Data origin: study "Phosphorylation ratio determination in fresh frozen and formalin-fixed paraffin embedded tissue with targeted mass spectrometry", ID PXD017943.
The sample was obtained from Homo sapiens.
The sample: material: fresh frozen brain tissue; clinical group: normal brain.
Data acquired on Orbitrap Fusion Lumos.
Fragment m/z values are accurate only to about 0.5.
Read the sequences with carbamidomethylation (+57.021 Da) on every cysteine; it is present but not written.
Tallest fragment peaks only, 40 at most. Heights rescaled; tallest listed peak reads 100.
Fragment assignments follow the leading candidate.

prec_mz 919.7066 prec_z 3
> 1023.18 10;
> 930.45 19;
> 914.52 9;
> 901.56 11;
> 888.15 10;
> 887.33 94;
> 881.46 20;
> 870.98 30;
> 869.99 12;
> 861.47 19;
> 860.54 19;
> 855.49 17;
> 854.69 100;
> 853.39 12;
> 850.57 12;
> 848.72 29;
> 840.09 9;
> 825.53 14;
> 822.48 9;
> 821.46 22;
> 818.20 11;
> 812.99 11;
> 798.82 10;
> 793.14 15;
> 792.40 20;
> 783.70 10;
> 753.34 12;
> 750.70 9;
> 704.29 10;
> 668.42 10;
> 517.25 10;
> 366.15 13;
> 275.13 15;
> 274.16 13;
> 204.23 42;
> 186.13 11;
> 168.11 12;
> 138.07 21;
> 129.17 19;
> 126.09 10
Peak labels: no ion series assigned
Potential peptides: not identified
Observed mass: 2756.098 Da